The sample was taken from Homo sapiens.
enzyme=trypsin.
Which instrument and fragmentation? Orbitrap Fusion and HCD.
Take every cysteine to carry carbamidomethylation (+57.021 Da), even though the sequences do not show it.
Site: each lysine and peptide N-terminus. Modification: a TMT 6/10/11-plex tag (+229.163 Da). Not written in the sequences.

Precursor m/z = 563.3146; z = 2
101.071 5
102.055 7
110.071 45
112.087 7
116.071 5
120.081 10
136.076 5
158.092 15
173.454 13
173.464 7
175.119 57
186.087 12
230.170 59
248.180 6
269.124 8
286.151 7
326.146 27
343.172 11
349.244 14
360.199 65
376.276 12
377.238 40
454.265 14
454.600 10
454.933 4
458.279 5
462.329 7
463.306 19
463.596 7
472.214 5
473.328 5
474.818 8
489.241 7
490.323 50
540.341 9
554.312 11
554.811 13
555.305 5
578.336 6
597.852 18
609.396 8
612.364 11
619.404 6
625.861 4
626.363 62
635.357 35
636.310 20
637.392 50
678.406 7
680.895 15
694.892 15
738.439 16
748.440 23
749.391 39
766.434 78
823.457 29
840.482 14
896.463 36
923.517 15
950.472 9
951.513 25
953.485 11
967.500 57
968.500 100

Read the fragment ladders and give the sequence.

The precursor at m/z 563.3146 with charge 2+ has a neutral mass of 1124.615 Da.

y series, read from the C-terminus, starting from water plus a proton (19.018):
y1 175.119: +156.101 = R
y3 360.199: +185.080 = possibly A + N, or G + Q
y4 489.241: +129.042 = E
y5 636.310: +147.069 = F
y6 749.391: +113.081 = L/I
The last y ion falls 376.23 short of MH+, which corresponds to F with the terminal +229.16

The b ladder begins at 1.007 (a proton) and is read from the N-terminus:
b1 377.238: +376.231 = F with the terminal +229.16
b2 490.323: +113.085 = L/I
b3 637.392: +147.069 = F
b4 766.434: +129.042 = E
b5 823.457: +57.023 = G
b6 951.513: +128.056 = Q
Last b ion to whole peptide (MH+, less water): 156.10 = R

Spectrum assigned to FLFEGQR (calc. 1124.618 Da). Caveat: nothing in these steps tells L from I.

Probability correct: 0.99
Matched peaks:
101.071,immonium Q
102.055,immonium E
112.087,immonium R-17
120.081,immonium F
158.092,y(1)-17
175.119,y(1)
186.087,internal GQ
230.170,cleaved tag
286.151,y(2)-17
343.172,y(3)-17
349.244,a(1)
360.199,y(3)
377.238,b(1)
462.329,a(2)
472.214,y(4)-17
489.241,y(4)
490.323,b(2)
554.312,prec-18^2
554.811,prec-18^2 13C
609.396,a(3)
636.310,y(5)
637.392,b(3)
738.439,a(4)
749.391,y(6)
766.434,b(4)
823.457,b(5)
923.517,a(6)
951.513,b(6)